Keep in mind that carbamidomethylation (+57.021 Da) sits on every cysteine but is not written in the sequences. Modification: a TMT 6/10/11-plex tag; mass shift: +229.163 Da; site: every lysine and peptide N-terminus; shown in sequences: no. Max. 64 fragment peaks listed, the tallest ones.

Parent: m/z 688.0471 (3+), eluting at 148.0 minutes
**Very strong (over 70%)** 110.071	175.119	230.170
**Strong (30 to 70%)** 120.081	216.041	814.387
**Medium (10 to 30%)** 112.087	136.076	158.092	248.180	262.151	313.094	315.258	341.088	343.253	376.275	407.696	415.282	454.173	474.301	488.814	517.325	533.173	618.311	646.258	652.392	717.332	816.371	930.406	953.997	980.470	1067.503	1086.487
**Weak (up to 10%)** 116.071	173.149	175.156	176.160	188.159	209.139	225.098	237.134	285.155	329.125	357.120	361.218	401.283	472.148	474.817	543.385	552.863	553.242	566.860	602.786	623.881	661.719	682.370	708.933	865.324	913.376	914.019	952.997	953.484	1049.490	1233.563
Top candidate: LKEFGVNGLIY(ph)DR
Conf.: 99%
Calculated monoisotopic mass: 2061.1066 Da
Explained intensity: 49%
Cleavages seen: 10 of 12
Protein match: Glycerophosphocholine phosphodiesterase GPCPD1 (Gpcpd1, Q8C0L9)
Organism: Mus musculus
Observed mass: 2061.119 Da
Fragment assignments: 112.09 is imm. R-NH3; 120.08 is imm. F; 136.08 is imm. Y; 158.09 is y1-NH3+; 175.12 is y1+; 216.04 is imm. Y(ph); 230.17 is whole tag; 285.16 is int NGL; 315.26 is a1+; 343.25 is b1+; 415.28 is b3++; 472.15 is int IY(ph)D; 488.81 is b4++; 517.33 is b5++; 533.17 is y3+; 566.86 is b6++; 623.88 is b7++; 646.26 is y4+; 652.39 is b8++; 682.37 is precursor-NH3+++; 708.93 is b9++; 816.37 is y6+; 913.38 is y7-NH3+; 930.41 is y7+; 1086.49 is y9+; 1233.56 is y10+

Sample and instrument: Sample origin: Mus musculus. Sample conditions: method: TMT labelled, phosphopeptide enrichment, LC-MS/MS; extract: phosphotyrosine enrichment. Digestion protease: trypsin. The technique used to fragment the peptides was HCD.